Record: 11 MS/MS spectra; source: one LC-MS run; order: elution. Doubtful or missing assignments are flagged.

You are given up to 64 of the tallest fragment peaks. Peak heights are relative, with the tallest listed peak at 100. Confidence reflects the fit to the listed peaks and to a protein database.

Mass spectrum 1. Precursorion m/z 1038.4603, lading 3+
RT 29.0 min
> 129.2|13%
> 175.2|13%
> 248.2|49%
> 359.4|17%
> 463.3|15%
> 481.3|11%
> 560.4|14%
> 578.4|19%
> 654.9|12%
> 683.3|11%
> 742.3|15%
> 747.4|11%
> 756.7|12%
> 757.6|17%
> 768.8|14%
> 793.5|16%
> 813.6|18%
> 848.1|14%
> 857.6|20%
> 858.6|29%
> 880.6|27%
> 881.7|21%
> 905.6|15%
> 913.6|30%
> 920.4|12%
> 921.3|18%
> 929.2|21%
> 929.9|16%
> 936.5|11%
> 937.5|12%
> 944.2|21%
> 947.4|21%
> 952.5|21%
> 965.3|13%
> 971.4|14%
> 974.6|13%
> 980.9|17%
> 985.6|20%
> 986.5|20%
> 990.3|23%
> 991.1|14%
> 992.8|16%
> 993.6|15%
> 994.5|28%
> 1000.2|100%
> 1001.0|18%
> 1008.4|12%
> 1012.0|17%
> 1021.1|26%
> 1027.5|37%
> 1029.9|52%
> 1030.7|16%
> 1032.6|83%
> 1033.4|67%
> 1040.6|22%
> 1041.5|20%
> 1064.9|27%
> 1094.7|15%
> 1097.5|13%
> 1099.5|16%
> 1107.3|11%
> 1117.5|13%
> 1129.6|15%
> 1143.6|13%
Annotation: 129.2 y(1)-H2O, 175.2 a(2), 248.2 y(2), 359.4 b(3), 560.4 y(5)-H2O, 578.4 y(5), 742.3 b(7), 757.6 y(14)++, 793.5 y(8), 813.6 b(8), 857.6 y(16)++ or y(25)+++, 880.6 y(9), 929.2 b(18)++, 985.6 b(10), 1000.2 y(29)+++, 1027.5 y(10), 1064.9 y(20)++, 1099.5 b(11)
Ranking: {"DSRPSQAAGDNQGDEAKEQTFSGGTSQDTK at M+1": "fair, 70%", "DSRPSQAAGDNQGDEAKEQ[+0.9840]TFSGGTSQDTK": "speculative, 5%", "DSRPSQAAGDNQ[+0.9840]GDEAKEQTFSGGTSQDTK": "speculative, 5%"}
Species: Homo sapiens

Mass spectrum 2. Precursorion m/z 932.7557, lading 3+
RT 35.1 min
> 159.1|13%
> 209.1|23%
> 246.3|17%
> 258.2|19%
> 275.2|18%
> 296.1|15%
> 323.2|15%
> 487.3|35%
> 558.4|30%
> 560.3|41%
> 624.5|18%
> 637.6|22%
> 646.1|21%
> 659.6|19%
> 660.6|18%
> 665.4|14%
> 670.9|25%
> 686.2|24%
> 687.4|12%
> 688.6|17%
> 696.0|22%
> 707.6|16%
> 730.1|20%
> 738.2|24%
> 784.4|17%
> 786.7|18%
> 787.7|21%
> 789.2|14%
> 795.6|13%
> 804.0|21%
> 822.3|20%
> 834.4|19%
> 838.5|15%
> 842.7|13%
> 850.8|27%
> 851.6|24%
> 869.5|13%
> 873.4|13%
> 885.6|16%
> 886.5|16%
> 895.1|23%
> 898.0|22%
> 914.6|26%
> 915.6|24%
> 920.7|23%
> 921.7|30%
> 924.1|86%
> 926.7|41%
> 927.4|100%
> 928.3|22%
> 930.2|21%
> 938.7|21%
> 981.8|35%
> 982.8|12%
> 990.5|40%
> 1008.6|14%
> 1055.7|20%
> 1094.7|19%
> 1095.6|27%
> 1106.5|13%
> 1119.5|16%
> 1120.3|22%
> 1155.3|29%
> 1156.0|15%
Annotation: 258.2 y(2)-NH3, 275.2 y(2), 487.3 y(4), 558.4 y(5), 637.6 b(11)++, 687.4 y(6), 730.1 b(13)++, 834.4 y(7), 885.6 b(16)-H2O++, 926.7 precursor-H2O+++, 930.2 b(17)++, 938.7 y(17)++, 981.8 b(18)++, 990.5 y(9)-H2O, 1008.6 y(9), 1055.7 y(19)++, 1095.6 y(10), 1119.5 b(20)++, 1155.3 b(21)++
Ranking: {"SVEDVRPHHTDANNQSACFEAPDQK at M+1": "good, 85%"}
Species: Homo sapiens

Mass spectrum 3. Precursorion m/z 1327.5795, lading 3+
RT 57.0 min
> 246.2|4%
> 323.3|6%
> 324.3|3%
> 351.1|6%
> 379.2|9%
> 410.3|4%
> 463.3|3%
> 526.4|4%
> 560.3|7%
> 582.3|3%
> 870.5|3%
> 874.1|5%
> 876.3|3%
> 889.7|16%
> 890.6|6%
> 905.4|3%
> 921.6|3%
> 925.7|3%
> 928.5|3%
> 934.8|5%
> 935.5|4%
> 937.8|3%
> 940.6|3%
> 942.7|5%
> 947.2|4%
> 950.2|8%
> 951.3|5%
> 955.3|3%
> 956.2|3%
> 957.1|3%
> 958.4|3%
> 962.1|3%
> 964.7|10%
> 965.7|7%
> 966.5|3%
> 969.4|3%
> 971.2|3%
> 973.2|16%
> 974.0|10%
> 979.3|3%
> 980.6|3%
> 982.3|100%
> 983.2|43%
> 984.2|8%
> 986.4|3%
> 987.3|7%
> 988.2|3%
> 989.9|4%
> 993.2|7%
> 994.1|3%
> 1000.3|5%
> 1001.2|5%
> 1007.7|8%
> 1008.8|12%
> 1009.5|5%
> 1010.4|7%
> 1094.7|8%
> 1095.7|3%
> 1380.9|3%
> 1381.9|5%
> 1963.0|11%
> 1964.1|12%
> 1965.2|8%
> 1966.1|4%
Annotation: nothing assigned
Ranking: unidentified

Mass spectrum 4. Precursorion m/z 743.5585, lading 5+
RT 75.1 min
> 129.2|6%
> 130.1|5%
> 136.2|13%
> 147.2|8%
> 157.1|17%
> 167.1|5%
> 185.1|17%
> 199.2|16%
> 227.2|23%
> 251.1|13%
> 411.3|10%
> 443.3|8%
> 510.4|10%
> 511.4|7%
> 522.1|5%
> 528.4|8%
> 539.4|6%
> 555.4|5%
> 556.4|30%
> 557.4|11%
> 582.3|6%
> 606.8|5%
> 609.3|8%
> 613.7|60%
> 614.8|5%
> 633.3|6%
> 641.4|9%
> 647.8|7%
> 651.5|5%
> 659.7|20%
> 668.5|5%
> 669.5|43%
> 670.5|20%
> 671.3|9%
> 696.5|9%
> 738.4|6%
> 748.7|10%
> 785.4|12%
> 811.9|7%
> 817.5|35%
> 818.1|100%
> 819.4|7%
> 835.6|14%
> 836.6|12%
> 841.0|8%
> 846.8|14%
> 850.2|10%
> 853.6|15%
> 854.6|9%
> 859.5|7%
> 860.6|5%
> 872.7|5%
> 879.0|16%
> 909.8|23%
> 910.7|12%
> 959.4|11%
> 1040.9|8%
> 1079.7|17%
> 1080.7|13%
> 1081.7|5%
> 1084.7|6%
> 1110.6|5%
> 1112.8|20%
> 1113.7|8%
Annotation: 129.2 y(1)-H2O, 136.2 imm Y, 147.2 y(1), 443.3 b(4), 510.4 y(4), 528.4 a(5), 556.4 b(5), 557.4 b(5) iso1, 651.5 b(6)-H2O, 669.5 b(6), 670.5 b(6) iso1, 696.5 y(6), 817.5 b(16)++ or y(15)++, 835.6 b(8)-H2O, 853.6 b(8), 854.6 b(8) iso1, 859.5 y(7), 959.4 y(18)++, 1040.9 y(19)++ or b(20)++, 1079.7 b(10), 1080.7 b(10) iso1, 1084.7 y(20)++, 1110.6 y(10)
Ranking: {"SFAHLLPSPEPSPEGSYVGQHSQ[+0.9840]GLGGHYADSYLK": "tentative, 50%", "SFAHLLPSPEPSPEGSYVGQHSQGLGGHYADSYLK at M+1": "speculative, 20%", "SFAHLLPSPEPSPEGSYVGQ[+0.9840]HSQGLGGHYADSYLK": "speculative, 15%"}
Species: Homo sapiens

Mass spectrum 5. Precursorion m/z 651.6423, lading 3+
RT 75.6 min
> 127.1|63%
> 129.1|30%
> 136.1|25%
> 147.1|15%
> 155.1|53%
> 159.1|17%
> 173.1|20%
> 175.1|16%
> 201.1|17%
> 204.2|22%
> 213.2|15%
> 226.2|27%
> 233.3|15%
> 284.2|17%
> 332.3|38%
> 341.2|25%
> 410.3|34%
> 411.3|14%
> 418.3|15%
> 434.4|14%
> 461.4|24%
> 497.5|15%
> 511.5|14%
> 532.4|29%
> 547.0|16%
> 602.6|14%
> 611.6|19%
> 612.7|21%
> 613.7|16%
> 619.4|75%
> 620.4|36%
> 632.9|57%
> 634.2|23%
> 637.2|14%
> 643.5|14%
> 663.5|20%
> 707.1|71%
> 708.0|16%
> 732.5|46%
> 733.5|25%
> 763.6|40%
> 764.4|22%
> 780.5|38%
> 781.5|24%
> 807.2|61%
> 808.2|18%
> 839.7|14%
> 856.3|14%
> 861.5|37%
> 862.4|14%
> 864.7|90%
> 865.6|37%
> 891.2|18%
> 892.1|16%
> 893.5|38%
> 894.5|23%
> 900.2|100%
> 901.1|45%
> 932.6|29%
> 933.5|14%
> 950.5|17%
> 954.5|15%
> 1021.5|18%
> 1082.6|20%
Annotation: nothing assigned
Ranking: unassigned

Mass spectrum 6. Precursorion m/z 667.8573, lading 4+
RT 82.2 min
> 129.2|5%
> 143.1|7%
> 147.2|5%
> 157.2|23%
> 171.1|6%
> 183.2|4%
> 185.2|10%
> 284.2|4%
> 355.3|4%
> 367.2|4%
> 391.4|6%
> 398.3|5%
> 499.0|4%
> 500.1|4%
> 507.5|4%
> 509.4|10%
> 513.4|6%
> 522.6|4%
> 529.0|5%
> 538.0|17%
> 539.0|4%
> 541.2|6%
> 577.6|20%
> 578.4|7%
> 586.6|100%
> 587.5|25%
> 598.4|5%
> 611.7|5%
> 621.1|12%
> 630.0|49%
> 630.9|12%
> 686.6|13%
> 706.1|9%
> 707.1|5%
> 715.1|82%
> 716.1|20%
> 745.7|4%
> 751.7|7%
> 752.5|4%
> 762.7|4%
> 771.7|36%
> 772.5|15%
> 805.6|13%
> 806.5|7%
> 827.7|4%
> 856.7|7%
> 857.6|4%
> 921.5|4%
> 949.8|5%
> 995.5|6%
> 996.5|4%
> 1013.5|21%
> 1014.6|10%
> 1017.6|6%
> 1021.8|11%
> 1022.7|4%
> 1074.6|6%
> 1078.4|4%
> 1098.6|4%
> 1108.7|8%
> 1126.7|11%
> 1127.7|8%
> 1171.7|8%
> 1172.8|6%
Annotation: 129.2 y(1)-H2O, 147.2 y(1), 157.2 a(2), 185.2 b(2), 355.3 y(3)-H2O, 398.3 b(5)-H2O, 513.4 b(6), 715.1 y(14)++, 771.7 y(15)++, 995.5 b(12)-H2O, 996.5 b(12)-H2O iso1, 1013.5 b(12), 1014.6 b(12) iso1, 1021.8 y(21)++, 1108.7 b(13)-H2O, 1126.7 b(13), 1127.7 b(13) iso1
Ranking: {"AIGSSPLGSGEGLLGLSPGPNGHSH[+15.9949]LLK": "speculative, 20%", "AIGSSPLGSGEGLLGLSPGPNGH[+15.9949]SHLLK": "speculative, 20%", "AIGSSPLGSGEGLLGLSP[+15.9949]GPNGHSHLLK": "speculative, 20%", "AIGSSPLGSGEGLLGLSPGP[+15.9949]NGHSHLLK": "speculative, 10%"}
Localization is not certain.

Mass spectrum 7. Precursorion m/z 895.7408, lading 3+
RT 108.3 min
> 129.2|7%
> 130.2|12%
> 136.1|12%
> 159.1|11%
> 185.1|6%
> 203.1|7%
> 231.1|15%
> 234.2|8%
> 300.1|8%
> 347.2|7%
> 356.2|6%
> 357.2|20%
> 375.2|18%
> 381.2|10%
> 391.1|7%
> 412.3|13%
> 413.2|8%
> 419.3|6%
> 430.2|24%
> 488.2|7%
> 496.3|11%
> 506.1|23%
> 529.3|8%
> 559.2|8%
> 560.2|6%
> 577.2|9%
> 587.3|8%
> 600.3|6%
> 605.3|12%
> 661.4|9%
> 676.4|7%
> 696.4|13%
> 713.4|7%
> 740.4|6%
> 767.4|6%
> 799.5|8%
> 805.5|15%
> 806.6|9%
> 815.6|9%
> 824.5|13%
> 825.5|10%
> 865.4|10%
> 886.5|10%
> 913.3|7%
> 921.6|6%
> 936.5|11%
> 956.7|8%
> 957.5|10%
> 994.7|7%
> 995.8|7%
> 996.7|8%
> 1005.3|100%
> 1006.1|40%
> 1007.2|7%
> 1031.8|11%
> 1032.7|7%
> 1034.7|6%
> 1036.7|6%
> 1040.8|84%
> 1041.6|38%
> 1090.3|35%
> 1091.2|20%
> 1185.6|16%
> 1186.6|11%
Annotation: 129.2 y(1)-H2O, 130.2 y(1)-NH3, 203.1 a(2), 231.1 b(2), 234.2 y(2), 300.1 b(3)-H2O, 347.2 a(4), 357.2 b(4)-H2O, 375.2 b(4), 381.2 y(3), 488.2 b(5)-H2O, 496.3 y(4), 506.1 b(5), 587.3 b(6)-H2O, 605.3 b(6), 676.4 b(7), 799.5 y(7), 886.5 y(8), 956.7 y(17)++, 957.5 y(9), 1005.3 y(18)++, 1031.8 y(19)-H2O++, 1036.7 b(20)-H2O++, 1040.8 y(19)++, 1090.3 y(20)++, 1185.6 y(11), 1186.6 y(11) iso1
Ranking: {"DDSGMVAPSNIFHQPMASGFVDFSK at M+1": "fair, 80%", "DDSGMVAPSN[+0.9840]IFHQPMASGFVDFSK": "speculative, 5%"}
Species: Homo sapiens

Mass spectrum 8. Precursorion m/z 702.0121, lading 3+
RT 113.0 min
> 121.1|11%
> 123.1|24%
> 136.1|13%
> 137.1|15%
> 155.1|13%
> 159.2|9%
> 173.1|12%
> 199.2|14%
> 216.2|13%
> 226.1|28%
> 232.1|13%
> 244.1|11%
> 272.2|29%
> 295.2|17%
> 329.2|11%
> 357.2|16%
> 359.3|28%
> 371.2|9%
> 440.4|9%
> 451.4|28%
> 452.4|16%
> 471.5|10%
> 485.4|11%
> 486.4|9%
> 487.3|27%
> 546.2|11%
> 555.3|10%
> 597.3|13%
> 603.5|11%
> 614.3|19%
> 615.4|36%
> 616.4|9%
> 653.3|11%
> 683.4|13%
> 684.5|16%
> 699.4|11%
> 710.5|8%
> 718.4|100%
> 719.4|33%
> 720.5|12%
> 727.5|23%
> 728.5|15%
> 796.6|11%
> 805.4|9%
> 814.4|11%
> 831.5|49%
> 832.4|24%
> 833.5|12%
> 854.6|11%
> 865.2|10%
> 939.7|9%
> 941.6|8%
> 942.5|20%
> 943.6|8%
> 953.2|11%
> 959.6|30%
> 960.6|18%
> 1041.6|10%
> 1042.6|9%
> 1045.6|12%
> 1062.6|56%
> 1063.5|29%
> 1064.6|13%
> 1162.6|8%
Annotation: 173.1 b(2), 216.2 a(3), 244.1 b(3), 272.2 y(2), 357.2 b(4), 359.3 y(3), 485.4 b(5), 487.3 y(4), 597.3 b(6)-NH3 or y(5)-H2O, 614.3 b(6), 615.4 y(5), 616.4 y(5) iso1, 684.5 b(13)-H2O++, 718.4 y(6), 719.4 y(6) iso1, 727.5 b(7), 814.4 b(8) or y(7)-NH3, 831.5 y(7), 832.4 y(7) iso1, 941.6 y(8)-H2O, 942.5 b(9), 943.6 b(9) iso1, 959.6 y(8), 960.6 y(8) iso1, 1041.6 b(10), 1062.6 y(9), 1063.5 y(9) iso1
Ranking: {"ATALQEISQVCQLCQQSPR at M+1": "tentative, 55%", "ATALQEISQ[+0.9840]VCQLCQQSPR": "speculative, 15%", "ATALQEISQVCQ[+0.9840]LCQQSPR": "speculative, 10%"}
Species: Homo sapiens

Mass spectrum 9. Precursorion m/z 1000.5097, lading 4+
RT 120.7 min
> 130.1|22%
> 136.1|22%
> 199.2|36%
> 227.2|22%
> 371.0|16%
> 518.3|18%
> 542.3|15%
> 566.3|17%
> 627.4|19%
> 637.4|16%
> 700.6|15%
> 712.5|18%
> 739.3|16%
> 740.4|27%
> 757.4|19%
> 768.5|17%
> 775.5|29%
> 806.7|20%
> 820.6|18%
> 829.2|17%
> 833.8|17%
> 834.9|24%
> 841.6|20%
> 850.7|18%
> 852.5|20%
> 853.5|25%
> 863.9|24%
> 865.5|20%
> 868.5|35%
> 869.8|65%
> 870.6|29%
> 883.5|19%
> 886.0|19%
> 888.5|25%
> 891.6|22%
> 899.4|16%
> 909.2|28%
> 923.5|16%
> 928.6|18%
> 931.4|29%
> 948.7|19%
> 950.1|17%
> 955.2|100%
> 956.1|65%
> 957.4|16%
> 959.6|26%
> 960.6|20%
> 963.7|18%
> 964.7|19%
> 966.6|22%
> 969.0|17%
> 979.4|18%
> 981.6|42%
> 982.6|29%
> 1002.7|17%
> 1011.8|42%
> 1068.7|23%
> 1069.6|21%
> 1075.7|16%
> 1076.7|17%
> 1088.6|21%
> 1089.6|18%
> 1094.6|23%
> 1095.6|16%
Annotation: 130.1 y(1)-NH3, 136.1 imm Y, 199.2 a(2), 227.2 b(2), 768.5 a(7), 852.5 y(6), 853.5 b(8), 869.8 y(23)+++, 955.2 y(16)++, 966.6 b(9), 1011.8 y(27)+++ or y(17)++, 1075.7 y(18)++, 1076.7 b(10)-H2O, 1094.6 b(10), 1095.6 b(10) iso1
Ranking: {"IIPTLEEGLQLPSPTATSQLPLESDAVECLNYQHYK at M+1": "good, 85%"}
Species: Homo sapiens

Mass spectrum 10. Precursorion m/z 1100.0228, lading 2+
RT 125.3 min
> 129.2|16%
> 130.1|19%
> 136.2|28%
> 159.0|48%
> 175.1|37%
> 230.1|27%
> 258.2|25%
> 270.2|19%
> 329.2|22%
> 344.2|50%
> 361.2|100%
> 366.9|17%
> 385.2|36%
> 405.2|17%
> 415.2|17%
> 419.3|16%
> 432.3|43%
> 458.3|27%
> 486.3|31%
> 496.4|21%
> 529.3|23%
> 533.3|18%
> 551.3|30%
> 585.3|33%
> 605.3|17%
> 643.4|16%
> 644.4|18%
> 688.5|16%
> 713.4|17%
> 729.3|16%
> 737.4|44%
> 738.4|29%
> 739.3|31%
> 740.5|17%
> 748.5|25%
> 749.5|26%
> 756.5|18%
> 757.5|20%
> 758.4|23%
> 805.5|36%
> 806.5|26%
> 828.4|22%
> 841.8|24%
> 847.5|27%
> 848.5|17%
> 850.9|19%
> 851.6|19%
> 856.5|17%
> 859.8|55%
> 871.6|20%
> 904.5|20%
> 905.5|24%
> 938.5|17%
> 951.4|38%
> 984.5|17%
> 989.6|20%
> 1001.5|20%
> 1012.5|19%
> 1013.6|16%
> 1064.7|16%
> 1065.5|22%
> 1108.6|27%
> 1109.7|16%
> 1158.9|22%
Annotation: 175.1 y(1), 361.2 y(3), 415.2 y(4)-NH3, 432.3 y(4), 529.3 b(5), 533.3 y(5), 644.4 b(6), 756.5 y(8)-H2O, 757.5 y(8)-NH3, 856.5 b(8)-NH3, 904.5 y(9)-NH3
Ranking: {"KICALDDNVCMAFAGLTADAR at M+1": "tentative, 60%"}

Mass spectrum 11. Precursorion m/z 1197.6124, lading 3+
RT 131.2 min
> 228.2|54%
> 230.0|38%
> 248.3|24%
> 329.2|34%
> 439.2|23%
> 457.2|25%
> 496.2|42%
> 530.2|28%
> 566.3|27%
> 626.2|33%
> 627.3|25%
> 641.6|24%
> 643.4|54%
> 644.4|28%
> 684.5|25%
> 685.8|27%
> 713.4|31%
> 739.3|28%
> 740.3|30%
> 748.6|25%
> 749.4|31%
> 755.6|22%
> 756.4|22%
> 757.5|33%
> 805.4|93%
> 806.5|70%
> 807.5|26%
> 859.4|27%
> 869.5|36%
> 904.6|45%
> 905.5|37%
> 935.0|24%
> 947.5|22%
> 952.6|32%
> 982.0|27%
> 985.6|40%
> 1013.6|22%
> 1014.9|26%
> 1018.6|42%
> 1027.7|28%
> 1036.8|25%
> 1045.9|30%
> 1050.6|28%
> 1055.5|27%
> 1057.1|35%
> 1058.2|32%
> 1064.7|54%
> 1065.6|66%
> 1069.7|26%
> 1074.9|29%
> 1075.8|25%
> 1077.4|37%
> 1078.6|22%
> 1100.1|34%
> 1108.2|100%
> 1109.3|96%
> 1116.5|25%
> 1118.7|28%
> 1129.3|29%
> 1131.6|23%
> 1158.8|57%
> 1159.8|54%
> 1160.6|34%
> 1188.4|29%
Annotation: 329.2 b(4), 439.2 b(5)-H2O, 457.2 b(5), 756.4 y(7), 859.4 y(18)++, 952.6 b(10)-H2O, 985.6 y(10), 1027.7 b(11), 1116.5 y(23)++, 1188.4 b(24)++
Ranking: {"ASLGQASIQNGKDSLTM[+15.9949]PGSRASTASASAAVSAARPR at M+2": "tentative, 45%", "ASLGQASIQNGKDSLTMP[+15.9949]GSRASTASASAAVSAARPR at M+2": "speculative, 35%"}
Localization is not certain.
Species: Homo sapiens

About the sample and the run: The material is from Homo sapiens. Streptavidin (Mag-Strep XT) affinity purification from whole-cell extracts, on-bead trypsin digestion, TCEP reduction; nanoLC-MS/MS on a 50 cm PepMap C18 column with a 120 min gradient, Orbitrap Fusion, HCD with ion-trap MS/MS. Proteins were subjected to digestion with trypsin. These are HCD spectra acquired on Orbitrap Fusion. Fragment tolerance: 0.5 m/z.